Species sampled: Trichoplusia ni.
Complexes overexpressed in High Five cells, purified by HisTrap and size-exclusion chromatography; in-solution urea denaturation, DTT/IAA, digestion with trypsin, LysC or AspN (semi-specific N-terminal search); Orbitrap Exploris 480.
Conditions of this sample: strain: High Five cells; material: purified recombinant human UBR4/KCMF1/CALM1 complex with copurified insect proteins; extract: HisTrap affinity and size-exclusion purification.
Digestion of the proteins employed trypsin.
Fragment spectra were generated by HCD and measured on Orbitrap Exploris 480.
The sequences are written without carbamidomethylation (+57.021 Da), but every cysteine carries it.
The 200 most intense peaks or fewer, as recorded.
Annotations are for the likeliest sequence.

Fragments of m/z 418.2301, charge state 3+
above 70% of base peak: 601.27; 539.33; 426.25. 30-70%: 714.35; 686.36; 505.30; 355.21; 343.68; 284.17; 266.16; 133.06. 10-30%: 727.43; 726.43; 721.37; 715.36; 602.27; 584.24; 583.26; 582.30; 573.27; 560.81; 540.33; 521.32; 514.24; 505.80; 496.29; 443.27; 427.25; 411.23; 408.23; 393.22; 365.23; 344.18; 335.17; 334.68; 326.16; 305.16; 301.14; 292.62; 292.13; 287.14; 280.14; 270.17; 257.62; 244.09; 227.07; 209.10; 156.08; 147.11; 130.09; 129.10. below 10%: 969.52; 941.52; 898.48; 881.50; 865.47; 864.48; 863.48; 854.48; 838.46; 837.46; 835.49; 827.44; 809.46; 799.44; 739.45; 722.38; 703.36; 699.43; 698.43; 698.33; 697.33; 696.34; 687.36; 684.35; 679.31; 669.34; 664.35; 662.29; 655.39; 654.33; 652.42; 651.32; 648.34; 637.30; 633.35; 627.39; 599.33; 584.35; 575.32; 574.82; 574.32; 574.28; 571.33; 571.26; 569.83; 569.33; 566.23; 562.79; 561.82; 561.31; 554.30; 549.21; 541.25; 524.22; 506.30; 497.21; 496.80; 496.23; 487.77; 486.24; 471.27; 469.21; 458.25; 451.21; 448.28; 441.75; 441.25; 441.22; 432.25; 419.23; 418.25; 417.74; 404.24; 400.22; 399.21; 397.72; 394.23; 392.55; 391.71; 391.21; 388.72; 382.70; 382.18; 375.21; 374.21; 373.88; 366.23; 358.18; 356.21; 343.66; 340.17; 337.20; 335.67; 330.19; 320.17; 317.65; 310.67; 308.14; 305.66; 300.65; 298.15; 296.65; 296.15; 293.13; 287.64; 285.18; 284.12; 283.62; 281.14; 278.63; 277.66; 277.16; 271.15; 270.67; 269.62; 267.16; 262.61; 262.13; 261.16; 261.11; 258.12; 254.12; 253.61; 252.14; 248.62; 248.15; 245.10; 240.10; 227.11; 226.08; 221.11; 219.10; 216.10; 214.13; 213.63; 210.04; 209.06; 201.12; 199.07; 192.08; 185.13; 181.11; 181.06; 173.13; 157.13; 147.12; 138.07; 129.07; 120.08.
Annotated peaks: y4+ at 426.25 | y5+ at 539.33 | b5+ at 601.27 | y2+ at 284.17 | b6+ at 714.35 | y9++ at 505.30 | y2-H2O+ at 266.16 | y3+ at 355.21 | a6+ at 686.36 | int(AAH) at 280.14 | y9++ 13C at 505.80 | int(AH) at 209.10 | y1+ at 147.11 | y1-H2O+ at 129.10 | b5-H2O+ at 583.26 | y5+ 13C at 540.33 | int(LAAH) at 393.22 | b2+ at 244.09 | b4+ at 514.24 | b5+ 13C at 602.27 | a5+ at 573.27 | b6+ 13C at 715.36 | y1-NH3+ at 130.09 | y4+ 13C at 427.25 | y5++ at 270.17 | b5-H2O++ at 292.13 | b5++ at 301.14 | y4-H2O+ at 408.23 | b2-NH3+ at 227.07 | b4++ at 257.62 | b5-NH3++ at 292.62 | y10-NH3++ at 560.81 | y9-H2O++ at 496.29 | b5-NH3+ at 584.24 | a6+ 13C at 687.36 | int(AH-CO) at 181.11 | b6-NH3+ at 697.33 | y4++ at 213.63 | y2+ 13C at 285.18 | y10-NH3++ 13C at 561.31 | y9-H2O++ 13C at 496.80 | b7+ at 827.44 | y3+ 13C at 356.21 | b2-H2O+ at 226.08 | b4-H2O++ at 248.62 | int(LA) at 185.13 | int(NRS) at 358.18 | b6-H2O+ at 696.34 | y3-H2O+ at 337.20 | y6+ at 652.42 | a4+ at 486.24 | y10++ at 569.33 | b9+ at 969.52 | y2-H2O+ 13C at 267.16 | y7+ at 739.45 | y9++ 13C2 at 506.30 | y8++ at 448.28 | a2+ at 216.10 | int(LA-CO) at 157.13 | y5++ 13C at 270.67 | int(SI-CO) at 173.13 | b4-NH3+ at 497.21 | b6-NH3+ 13C at 698.33 | a5+ 13C at 574.28 | b5-NH3++ 13C at 293.13 | int(NR) at 271.15 | a9+ at 941.52 | int(NRSI) at 471.27 | b4++ 13C at 258.12 | b4-H2O+ at 496.23 | b8+ at 898.48 | int(QNR) at 399.21 | a7+ at 799.44 | b2+ 13C at 245.10 | y4++ 13C at 214.13 | y10++ 13C at 569.83 | int(SI) at 201.12 | int(LAAH) 13C at 394.23 | int(AAH) 13C at 281.14 | int(NRS-H2O) at 340.17 | y10-NH3++ 13C2 at 561.82
Peptide matches:
1. DQNRSILAAHK [almost certain, 99%]
Modified residues: none; Chemical formula: C52H89N19O17; Bond coverage: 10 of 10; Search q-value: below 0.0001; Organism: Trichoplusia ni; Observed mass: 1251.668 Da; Order taken from the database: none